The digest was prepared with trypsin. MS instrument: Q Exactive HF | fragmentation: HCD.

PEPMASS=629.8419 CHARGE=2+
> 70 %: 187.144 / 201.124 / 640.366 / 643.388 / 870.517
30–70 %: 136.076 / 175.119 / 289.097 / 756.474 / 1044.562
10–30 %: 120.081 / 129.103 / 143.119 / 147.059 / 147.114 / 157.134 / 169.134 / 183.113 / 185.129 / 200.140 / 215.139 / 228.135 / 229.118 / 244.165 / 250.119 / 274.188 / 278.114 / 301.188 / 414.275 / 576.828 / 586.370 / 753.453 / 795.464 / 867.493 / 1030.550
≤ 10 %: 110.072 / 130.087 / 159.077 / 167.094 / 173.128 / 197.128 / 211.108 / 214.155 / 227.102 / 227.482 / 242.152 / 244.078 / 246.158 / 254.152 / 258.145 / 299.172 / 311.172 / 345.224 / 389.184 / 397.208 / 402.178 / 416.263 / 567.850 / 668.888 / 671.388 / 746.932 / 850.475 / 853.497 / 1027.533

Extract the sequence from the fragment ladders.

Given a precursor m/z of 629.8419 and a charge of 2+, the neutral mass equals 1257.669 Da.

y ladder, starting at 19.018 for water plus a proton, read from the C-terminus:
y1 147.114: +128.096 = K
y2 244.165: +97.051 = P
y3 301.188: +57.023 = G
y4 414.275: +113.087 = L/I
y6 640.366: +226.091 = tentatively E + P, order unknown
y7 753.453: +113.087 = L/I
y8 867.493: +114.040 = N
y9 1030.550: +163.057 = Y
End of the y ladder to MH+: 228.13 = tentatively D + L/I, or E + V, order unknown

These singly charged ions give only part of the sequence: [228.13]YNL[226.091]LGPK. Read L as L or I.

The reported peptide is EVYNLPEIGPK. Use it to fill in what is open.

Gap 228.13 -> EV (228.111)
Gap 226.091 -> PE (226.095)
The whole peptide comes to 1257.661 Da, against 1257.669 measured.

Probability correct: 99%
Identified fragments: 129.103 = y1-H2O+, 130.087 = y1-NH3+, 136.076 = Imm-Y, 147.114 = y1+, 201.124 = a2+, 211.108 = b2-H2O+, 229.118 = b2+, 244.165 = y2+, 301.188 = y3+, 397.208 = int(PEIG), 414.275 = y4+, 640.366 = y6+, 753.453 = y7+, 850.475 = y8-NH3+, 867.493 = y8+, 1030.550 = y9+